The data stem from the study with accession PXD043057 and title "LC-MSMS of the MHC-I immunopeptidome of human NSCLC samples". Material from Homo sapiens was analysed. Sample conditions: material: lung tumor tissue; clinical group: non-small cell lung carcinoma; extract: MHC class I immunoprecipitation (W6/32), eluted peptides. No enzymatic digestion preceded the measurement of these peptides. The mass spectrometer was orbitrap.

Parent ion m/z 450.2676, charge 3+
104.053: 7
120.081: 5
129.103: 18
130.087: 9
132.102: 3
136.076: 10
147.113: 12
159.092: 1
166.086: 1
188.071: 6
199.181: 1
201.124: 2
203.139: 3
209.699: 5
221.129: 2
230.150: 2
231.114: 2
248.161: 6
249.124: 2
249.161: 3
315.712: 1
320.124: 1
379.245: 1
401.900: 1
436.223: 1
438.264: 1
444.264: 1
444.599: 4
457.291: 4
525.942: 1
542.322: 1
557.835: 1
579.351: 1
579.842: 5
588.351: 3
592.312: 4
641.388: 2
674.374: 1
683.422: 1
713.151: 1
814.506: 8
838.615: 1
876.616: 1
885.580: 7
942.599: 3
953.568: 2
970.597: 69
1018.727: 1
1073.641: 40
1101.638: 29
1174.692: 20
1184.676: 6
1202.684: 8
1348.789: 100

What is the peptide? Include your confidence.
RRVFVVGVGMTK - very high

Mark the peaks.
M immonium = 104.053, F immonium = 120.081, y1-H2O+ = 129.103, y1-NH3+ = 130.087, y1+ = 147.113, y2-H2O+ = 230.150, y2+ = 248.161, b6++ = 379.245, y4+ = 436.223, parent-H2O+++ = 444.264, b8++ = 457.291, b4-NH3+ = 542.322, y6+ = 592.312, b5-NH3+ = 641.388, b7+ = 814.506, a9+ = 942.599, b9-NH3+ = 953.568, b9+ = 970.597, a10+ = 1073.641, b10+ = 1101.638, a11+ = 1174.692, b11-H2O+ = 1184.676, b11+ = 1202.684, parent+ = 1348.789

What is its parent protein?
Sterol carrier protein 2 (SCP2, P22307), residues 12 to 23.

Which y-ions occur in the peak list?
y1, y2, y4 and y6.

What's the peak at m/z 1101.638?
The signal at m/z 1101.638 is annotated b10+: the first 10 residues (RRVFVVGVGM), charge 1+.

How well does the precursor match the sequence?
Computed m/z 450.2676, giving 0.0 ppm error.